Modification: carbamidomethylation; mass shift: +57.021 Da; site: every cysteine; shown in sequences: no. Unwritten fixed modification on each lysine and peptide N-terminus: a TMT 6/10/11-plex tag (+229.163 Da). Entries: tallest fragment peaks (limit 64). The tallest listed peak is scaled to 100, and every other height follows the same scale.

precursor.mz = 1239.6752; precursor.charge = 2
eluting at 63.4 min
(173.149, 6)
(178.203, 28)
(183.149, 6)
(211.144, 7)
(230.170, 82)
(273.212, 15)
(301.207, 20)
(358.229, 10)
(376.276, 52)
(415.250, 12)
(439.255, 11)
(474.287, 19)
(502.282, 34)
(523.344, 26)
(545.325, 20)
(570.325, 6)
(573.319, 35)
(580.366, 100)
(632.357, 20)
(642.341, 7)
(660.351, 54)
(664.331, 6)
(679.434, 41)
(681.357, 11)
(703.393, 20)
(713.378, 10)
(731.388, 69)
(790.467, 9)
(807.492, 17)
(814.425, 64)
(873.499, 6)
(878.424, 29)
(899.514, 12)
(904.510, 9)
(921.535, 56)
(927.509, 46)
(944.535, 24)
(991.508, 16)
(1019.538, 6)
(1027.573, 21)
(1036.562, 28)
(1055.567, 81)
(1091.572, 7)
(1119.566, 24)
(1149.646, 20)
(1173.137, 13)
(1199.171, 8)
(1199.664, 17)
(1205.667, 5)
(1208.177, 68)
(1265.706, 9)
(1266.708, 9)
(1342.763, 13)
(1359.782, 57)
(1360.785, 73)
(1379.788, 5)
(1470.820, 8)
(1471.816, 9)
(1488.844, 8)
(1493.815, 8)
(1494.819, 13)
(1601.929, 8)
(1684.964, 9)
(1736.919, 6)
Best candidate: AGGSASAM[Oxidation]LQPLLDNQVGFK (0.99)
PTMs: oxidation on M8; Formula: C103[13C]8H182N26[15N]2O33S; Monoisotopic mass: 2477.3354 Da; Error: +0.2 ppm; Intensity explained: 83%; Protein: Proteasome subunit beta type-1 (Psmb1, O09061)
Peaks accounted for:
internal-PL-CO 183.149
internal-PL 211.144
whole tag 230.170
a1 273.212
b1 301.207
b2 358.229
y1 376.276
b3 415.250
internal-PLLD 439.255
a4 474.287
b4 502.282
y2 523.344
a5 545.325
b5 573.319
y3 580.366
a6 632.357
b6-H2O 642.341
b6 660.351
y4 679.434
internal-PLLDNQ 681.357
a7 703.393
b7-H2O 713.378
b7 731.388
y5-NH3 790.467
y5 807.492
b8-CH4SO 814.425
b8 878.424
y6-NH3 904.510
y6 921.535
b9-CH4SO 927.509
b9 991.508
y7-NH3 1019.538
y7 1036.562
b10-CH4SO 1055.567
a10 1091.572
b10 1119.566
y8 1149.646
b12-CH4SO 1265.706
b12-CH4SO isotope 1266.708
y10-NH3 1342.763
y10 1359.782
y10 isotope 1360.785
y11-NH3 1470.820
y11-NH3 isotope 1471.816
b14-CH4SO 1493.815
b14-CH4SO isotope 1494.819

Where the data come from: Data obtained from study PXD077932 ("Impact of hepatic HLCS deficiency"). The sample under study is from Mus musculus. Conditions of this sample: run type: fraction series; material: liver; genotype: Hlcs floxed; time: 24 h fasted; tmt mix: eGFP-injected control and iCre-injected Hlcs liver knockout; fraction: 7. The digesting enzyme was trypsin. Fragment spectra were generated by HCD and measured on Orbitrap Fusion Lumos.